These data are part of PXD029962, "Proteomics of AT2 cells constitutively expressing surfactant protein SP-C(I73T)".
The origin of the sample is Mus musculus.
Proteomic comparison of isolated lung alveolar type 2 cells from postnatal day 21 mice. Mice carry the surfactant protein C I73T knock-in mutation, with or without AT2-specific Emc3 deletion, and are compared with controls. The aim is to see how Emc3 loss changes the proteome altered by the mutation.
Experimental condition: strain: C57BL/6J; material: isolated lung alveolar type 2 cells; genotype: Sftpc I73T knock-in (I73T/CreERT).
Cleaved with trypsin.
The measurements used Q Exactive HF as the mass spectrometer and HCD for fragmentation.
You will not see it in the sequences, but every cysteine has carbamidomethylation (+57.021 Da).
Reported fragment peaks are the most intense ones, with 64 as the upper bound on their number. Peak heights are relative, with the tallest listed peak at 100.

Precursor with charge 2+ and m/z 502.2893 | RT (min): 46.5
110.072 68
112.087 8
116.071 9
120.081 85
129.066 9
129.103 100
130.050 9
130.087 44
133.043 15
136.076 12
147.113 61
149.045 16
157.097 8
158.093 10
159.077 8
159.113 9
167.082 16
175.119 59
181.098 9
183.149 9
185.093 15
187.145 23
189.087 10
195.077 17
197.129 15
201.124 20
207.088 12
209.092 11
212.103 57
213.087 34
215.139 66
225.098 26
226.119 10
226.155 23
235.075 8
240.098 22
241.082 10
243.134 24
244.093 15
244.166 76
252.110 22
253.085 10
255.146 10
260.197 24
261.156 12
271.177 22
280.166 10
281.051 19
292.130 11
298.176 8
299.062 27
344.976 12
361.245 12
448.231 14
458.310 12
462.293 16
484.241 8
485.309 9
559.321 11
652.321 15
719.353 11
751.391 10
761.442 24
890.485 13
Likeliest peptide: IEGEITTLK
Assignment confidence: 99%
Precursor mass error: +4.3 ppm
Matched intensity: 27%
Bonds covered: 6 of 8
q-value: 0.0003
Fragment annotation:
- 147.113: y1
- 260.197: y2
- 361.245: y3
- 462.293: y4
- 761.442: y7
- 890.485: y8
- 243.134: b2
- 129.103: y1-H2O
- 130.087: y1-NH3
- 215.139: a2